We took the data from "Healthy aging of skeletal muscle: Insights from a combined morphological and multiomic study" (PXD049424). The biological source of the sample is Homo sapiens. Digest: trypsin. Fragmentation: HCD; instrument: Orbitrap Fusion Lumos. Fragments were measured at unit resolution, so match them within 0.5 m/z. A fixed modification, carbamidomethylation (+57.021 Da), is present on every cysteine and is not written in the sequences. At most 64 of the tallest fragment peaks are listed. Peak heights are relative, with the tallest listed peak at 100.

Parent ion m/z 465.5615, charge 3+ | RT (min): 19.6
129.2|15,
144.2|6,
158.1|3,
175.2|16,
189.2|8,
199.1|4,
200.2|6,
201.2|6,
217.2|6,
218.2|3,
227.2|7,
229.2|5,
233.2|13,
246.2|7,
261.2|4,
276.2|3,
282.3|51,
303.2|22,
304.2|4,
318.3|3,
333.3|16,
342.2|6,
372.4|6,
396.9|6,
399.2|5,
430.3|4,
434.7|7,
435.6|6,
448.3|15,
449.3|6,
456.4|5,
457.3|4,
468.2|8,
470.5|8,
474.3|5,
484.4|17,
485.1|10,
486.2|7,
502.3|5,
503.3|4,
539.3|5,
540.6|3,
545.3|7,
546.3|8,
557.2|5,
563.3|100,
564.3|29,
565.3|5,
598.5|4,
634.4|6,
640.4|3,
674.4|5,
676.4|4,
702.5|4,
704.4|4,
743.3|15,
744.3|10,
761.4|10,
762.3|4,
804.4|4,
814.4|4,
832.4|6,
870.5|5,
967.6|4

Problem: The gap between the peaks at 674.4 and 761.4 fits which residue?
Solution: The spacing of 87.0 matches serine (S), whose residue mass is 87.0.

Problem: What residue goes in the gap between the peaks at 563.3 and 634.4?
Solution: The observed gap, 71.1, agrees with the residue mass of alanine (A), 71.0.

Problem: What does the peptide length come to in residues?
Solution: 13 amino acid residues.

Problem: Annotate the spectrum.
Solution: 175.2: y1 | 246.2: y2 | 303.2: y3 | 563.3: y5 | 282.3: y5^2 | 634.4: y6 | 276.2: b2 | 502.3: b4 | 674.4: b6 | 761.4: b7 | 832.4: b8 | 158.1: y1-NH3 | 229.2: y2-NH3 | 448.3: y4-H2O | 545.3: y5-H2O | 484.4: b4-H2O | 743.3: b7-H2O | 814.4: b8-H2O | 546.3: y5-NH3 or b10^2 | 564.3: y5 isotope | 762.3: b7 isotope

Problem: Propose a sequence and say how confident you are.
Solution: KFPEDGSAPYGAR [firm, 99%]

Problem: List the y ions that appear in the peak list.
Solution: y1, y2, y3, y5 and y6.

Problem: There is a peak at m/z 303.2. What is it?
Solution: The peak at m/z 303.2 is the ion y3, which here means the last 3 residues (GAR), charge 1+.